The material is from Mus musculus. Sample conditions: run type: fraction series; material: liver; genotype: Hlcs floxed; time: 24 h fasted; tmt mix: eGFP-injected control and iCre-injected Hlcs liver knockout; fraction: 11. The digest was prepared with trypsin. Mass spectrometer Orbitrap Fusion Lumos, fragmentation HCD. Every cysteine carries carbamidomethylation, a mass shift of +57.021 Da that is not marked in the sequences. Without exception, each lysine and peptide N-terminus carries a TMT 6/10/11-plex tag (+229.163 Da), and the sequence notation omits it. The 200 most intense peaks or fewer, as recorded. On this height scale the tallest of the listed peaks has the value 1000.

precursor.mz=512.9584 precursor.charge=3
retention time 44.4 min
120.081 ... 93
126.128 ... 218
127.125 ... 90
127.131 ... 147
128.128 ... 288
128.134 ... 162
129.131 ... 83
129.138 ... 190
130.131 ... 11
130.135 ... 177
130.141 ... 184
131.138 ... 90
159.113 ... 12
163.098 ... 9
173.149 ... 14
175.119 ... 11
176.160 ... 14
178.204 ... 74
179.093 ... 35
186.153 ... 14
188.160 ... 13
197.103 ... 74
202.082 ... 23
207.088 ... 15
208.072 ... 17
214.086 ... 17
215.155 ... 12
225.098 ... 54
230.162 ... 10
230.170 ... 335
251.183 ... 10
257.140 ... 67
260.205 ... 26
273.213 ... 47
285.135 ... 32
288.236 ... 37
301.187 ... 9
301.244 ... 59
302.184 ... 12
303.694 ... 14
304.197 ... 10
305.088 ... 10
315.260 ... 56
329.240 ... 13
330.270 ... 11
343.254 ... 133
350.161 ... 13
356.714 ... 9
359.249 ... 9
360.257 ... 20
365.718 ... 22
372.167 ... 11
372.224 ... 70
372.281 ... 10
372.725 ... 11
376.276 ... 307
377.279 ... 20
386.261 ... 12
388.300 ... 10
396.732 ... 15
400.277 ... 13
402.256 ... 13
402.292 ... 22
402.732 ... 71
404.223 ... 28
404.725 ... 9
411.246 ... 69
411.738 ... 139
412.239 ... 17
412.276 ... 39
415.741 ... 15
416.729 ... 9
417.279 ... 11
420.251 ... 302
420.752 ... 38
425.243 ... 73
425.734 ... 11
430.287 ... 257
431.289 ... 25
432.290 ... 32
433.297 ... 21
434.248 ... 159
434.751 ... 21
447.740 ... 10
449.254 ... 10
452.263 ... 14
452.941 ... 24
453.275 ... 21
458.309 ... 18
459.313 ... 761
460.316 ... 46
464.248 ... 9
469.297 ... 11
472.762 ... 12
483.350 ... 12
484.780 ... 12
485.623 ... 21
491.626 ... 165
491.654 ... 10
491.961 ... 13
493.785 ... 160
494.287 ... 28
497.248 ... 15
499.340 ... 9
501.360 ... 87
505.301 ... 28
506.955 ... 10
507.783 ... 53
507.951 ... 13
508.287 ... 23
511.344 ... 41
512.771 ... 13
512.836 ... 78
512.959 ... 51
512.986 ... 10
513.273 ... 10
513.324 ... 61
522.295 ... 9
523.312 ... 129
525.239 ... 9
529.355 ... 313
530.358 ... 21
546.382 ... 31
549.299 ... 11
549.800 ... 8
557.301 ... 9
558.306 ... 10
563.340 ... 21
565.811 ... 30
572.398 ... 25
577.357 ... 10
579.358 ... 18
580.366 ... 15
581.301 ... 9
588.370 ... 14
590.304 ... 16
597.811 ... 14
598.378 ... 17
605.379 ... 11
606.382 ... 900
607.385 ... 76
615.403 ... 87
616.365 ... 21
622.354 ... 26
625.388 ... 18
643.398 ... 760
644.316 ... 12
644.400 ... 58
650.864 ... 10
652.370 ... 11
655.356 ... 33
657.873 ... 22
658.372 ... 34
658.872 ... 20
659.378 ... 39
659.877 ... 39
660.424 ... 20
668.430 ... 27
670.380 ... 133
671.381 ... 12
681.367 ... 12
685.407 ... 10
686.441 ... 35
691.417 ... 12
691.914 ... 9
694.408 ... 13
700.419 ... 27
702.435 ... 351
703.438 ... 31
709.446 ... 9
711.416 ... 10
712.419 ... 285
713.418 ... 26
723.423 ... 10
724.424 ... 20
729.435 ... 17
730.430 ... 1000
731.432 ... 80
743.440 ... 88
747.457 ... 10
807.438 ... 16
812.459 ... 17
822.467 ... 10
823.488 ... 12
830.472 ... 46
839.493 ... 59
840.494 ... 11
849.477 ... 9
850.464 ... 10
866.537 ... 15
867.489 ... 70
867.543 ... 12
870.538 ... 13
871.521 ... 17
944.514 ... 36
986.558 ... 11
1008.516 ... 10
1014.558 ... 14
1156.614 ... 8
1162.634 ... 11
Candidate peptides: {"LSVNSHFM[+15.9949]K": "99%"}
Modified residues: oxidation on M8
Elemental formula: C63[13C]8H115N15[15N]2O18S
Calculated mass: 1535.8536 Da
Precursor error: -0.1 ppm
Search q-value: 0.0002
Neutral mass: 1535.853 Da
Fragment ions:
730.430 → b5
606.382 → y3-CH4SO
459.313 → y2-CH4SO
643.398 → b4
702.435 → a5
230.170 → tag ion
529.355 → b3
376.276 → y1
128.128 → reporter
712.419 → b5-H2O
430.287 → b2
126.128 → reporter
129.138 → reporter
130.141 → reporter
130.135 → reporter
491.626 → parent-CH4SO^3+
128.134 → reporter
434.248 → b6^2+
127.131 → reporter
670.380 → y3
343.254 → b1
523.312 → y2
120.081 → Imm-F
131.138 → reporter
127.125 → reporter
743.440 → y4-CH4SO
615.403 → a4
501.360 → a3
129.131 → reporter
731.432 → b5 iso1
607.385 → y3-CH4SO iso1
197.103 → internal-SH-CO
425.243 → b6-H2O^2+
372.224 → y4-CH4SO^2+
867.489 → b6
257.140 → internal-HF-CO
839.493 → a6
644.400 → b4 iso1
315.260 → a1
225.098 → internal-SH
507.783 → b7^2+
512.959 → parent^3+
830.472 → y5-CH4SO
460.316 → y2-CH4SO iso1
511.344 → b3-H2O
412.276 → b2-H2O
944.514 → y6-CH4SO
285.135 → internal-HF
703.438 → a5 iso1
565.811 → y8-CH4SO^2+
505.301 → y2-H2O
404.223 → y4^2+
713.418 → b5-H2O iso1
431.289 → b2 iso1
202.082 → internal-NS
508.287 → b7^2+ iso1
402.292 → a2
434.751 → b6^2+ iso1
530.358 → b3 iso1
377.279 → y1 iso1
625.388 → b4-H2O
807.438 → y4
207.088 → internal-SH-H2O
415.741 → y5-CH4SO^2+
1014.558 → b7
597.811 → y8^2+
491.961 → parent-CH4SO^3+ iso1
671.381 → y3 iso1
425.734 → b6-NH3^2+
130.131 → reporter
840.494 → a6 iso1
372.725 → y4-CH4SO^2+ iso1
652.370 → y3-H2O
372.167 → internal-SHF
986.558 → a7
850.464 → b6-NH3
506.955 → parent-H2O^3+
447.740 → y5^2+
1008.516 → y6
581.301 → b8^2+
404.725 → y4^2+ iso1
849.477 → b6-H2O
359.249 → y1-NH3